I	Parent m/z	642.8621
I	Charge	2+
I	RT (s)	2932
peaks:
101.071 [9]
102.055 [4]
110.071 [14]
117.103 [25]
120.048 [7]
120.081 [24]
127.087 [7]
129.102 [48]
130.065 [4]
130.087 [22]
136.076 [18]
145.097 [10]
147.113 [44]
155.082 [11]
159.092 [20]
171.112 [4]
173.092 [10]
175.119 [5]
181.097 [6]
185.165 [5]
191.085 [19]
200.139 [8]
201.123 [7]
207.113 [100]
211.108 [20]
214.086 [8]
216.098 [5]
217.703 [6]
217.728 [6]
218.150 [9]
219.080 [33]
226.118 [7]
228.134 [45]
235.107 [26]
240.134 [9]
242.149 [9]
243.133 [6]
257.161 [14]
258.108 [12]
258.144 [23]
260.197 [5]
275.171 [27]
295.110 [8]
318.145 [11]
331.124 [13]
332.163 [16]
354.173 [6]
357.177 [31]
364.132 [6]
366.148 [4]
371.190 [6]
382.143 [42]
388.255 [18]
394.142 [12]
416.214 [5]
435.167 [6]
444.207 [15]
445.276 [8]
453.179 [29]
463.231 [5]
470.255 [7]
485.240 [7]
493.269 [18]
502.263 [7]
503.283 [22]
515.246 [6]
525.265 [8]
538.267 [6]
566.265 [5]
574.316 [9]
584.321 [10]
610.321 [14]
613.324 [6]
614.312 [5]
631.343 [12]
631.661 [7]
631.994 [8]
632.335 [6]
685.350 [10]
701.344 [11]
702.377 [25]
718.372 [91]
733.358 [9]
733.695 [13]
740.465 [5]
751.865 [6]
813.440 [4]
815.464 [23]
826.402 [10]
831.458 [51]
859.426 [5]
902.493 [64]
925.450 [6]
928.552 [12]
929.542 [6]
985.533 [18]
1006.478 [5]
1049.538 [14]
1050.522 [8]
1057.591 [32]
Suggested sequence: VQELIQENLAK
Confidence: very high
Also possible: n/a
Modified residues: none
Monoisotopic mass: 1283.7085 Da
Cleavages seen: 8 of 10
Precursor neutral mass: 1283.710 Da
Order taken from the database: V1-Q2, N8-L9
Ions assigned: {"Q immonium": 101.071, "E immonium": 102.055, "y_1-H2O": 129.102, "y_1-NH3": 130.087, "y_1": 147.113, "a_2": 200.139, "y_2-NH3": 201.123, "b_2-NH3": 211.108, "y_2": 218.150, "b_2": 228.134, "b_3": 357.177, "QEL internal": 371.190, "y_4": 445.276, "y_5": 574.316, "y_10-H2O²⁺": 584.321, "y_6-NH3": 685.350, "y_6": 702.377, "y_7": 815.464, "y_8": 928.552, "y_9": 1057.591}
Probably mixed in: SFM[Oxidation]ALSQDIQK, charge 2, m/z 642.32; its peaks: b_2 235.107, y_2 275.171, b_3 382.143, y_3 388.255, b_4 453.179, y_4 503.283, b_5 566.265, y_5 631.343, y_6 718.372, y_7 831.458, y_8 902.493

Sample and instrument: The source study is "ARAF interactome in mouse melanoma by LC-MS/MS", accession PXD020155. Species sampled: Mus musculus. Proteolysis: trypsin. Acquisition: HCD on Q Exactive HF-X.